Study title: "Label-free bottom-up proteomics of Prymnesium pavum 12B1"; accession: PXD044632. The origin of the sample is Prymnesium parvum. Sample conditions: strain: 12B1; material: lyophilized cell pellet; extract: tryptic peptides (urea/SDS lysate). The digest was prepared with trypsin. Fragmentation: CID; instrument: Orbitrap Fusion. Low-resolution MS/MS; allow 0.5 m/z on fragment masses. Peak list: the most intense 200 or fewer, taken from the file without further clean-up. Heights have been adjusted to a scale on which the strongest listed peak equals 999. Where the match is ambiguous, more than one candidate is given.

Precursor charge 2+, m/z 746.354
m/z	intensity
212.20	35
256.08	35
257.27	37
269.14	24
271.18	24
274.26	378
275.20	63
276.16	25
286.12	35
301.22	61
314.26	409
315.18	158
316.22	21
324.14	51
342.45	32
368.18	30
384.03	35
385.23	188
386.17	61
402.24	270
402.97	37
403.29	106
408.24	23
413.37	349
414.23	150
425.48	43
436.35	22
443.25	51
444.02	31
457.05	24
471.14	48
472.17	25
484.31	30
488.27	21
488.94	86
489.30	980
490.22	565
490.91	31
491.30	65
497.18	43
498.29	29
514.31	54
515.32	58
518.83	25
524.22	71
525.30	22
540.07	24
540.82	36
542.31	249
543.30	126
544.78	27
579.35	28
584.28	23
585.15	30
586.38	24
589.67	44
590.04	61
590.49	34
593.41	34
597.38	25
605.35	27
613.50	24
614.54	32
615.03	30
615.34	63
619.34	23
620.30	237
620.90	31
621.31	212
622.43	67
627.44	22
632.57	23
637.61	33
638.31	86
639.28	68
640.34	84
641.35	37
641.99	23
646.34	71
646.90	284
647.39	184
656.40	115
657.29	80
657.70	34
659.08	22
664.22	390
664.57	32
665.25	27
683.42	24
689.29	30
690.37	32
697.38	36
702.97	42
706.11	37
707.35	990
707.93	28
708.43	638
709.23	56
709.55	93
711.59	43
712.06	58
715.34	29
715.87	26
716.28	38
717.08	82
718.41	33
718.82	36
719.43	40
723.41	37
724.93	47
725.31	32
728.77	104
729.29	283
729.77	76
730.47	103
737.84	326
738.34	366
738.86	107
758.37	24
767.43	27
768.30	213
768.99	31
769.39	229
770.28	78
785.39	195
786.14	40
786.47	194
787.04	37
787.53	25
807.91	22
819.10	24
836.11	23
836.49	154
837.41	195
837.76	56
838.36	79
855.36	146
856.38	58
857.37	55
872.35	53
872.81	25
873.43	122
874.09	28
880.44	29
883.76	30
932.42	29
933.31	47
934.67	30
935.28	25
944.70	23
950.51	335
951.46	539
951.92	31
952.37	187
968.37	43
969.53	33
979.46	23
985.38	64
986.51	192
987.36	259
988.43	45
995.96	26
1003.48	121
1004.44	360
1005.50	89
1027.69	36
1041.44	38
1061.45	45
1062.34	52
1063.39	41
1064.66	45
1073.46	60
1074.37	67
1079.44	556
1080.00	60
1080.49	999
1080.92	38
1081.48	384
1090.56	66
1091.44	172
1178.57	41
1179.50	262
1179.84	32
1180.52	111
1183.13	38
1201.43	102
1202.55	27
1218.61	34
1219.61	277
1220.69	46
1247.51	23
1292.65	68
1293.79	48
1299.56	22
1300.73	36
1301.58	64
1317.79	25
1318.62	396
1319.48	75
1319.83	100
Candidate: AELVENESMSQVR
Est. probability: 0.99
Also possible: n/a
Chemical formula: C60H102N18O24S | Cleavages seen: 9 of 12 | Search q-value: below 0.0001 | Protein match: Uncharacterized protein (AB1Y20_016686, A0AB34IAK7) | Position in protein: 1378-1390 | Taxon: Prymnesium parvum | Observed mass: 1490.693 Da | Stretches of unproven order: A1-L3, V12-R13
Fragment ions: y2+ = 274.26, b3+ = 314.26, a4+ or y3-NH3+ = 385.23, y3+ = 402.24, b4+ = 413.37, y4+ = 489.30, a5+ = 514.31, b5+ = 542.31, y5+ = 620.30, b6-H2O+ = 638.31, b6+ = 656.40, y6-NH3+ = 690.37, y6+ = 707.35, prec-H2O++ = 737.84, prec-NH3++ = 738.34, b7-NH3+ = 768.30, b7+ = 785.39, y7+ = 836.49, b8-NH3+ = 855.36, b8-NH3+ 13C = 856.38, b8+ = 872.35, y8-H2O+ = 932.42, y8+ = 950.51, b9-NH3+ = 986.51, b9+ = 1003.48, y9-H2O+ = 1061.45, b10-NH3+ = 1073.46, y9+ = 1079.44, b10+ = 1090.56, y10+ = 1178.57, b11-NH3+ = 1201.43, b11-NH3+ 13C = 1202.55, b11+ = 1218.61